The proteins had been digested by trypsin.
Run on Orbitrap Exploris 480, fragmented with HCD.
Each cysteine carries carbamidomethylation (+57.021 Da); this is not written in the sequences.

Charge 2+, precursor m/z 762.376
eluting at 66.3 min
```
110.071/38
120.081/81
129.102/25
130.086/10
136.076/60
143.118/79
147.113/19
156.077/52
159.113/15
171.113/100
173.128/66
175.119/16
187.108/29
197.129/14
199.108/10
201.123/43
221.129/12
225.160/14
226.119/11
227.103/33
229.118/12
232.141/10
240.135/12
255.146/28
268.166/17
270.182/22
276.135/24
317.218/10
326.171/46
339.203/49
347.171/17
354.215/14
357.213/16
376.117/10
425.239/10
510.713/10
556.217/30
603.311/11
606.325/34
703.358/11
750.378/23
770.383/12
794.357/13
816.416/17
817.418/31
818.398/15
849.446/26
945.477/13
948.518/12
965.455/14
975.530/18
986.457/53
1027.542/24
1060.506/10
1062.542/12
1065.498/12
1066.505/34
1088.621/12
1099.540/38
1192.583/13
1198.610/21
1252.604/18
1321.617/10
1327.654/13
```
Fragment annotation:
  147.113 y1
  317.218 y3
  603.311 y6
  750.378 y7
  849.446 y8
  948.518 y9
  1192.583 y11
  201.123 b2
  129.102 y1-H2O
  130.086 y1-NH3
  173.128 a2
  120.081 Imm-F
Putative peptide: SLMDEVVFNGDGIK
Confidence: 99%
Molecular formula: C66H106N16O23S
Intensity explained: 21%
Measured neutral mass: 1522.737 Da